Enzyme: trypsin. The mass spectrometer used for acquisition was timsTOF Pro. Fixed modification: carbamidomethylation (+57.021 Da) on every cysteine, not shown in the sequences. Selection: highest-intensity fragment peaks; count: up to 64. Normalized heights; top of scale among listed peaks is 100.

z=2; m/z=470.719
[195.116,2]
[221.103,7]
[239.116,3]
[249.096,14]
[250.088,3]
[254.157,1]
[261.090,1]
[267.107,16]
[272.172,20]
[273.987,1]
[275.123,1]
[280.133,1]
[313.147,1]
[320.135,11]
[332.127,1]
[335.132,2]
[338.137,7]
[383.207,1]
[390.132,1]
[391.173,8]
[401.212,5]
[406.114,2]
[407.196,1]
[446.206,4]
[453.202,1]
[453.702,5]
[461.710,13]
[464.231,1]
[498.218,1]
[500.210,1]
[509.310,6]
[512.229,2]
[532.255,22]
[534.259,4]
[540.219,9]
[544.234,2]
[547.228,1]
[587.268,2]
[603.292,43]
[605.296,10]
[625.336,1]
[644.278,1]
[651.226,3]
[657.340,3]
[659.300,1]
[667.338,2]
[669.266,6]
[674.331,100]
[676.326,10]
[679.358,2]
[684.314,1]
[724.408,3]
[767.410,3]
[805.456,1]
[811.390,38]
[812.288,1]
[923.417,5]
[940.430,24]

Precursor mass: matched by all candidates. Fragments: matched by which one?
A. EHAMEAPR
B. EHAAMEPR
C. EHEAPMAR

The answer is B.

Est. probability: 99%
Marked peaks:
ion	m/z
a2	239.116
b2-H2O	249.096
int(ME)	261.090
b2	267.107
y2	272.172
b3-H2O	320.135
int(AME)	332.127
b6(2+)	335.132
y3-H2O	383.207
b4-H2O	391.173
y3	401.212
prec-H2O(2+)	461.710
a5	512.229
y4	532.255
b5	540.219
y5	603.292
b6	669.266
y6	674.331
y7	811.390
prec	940.430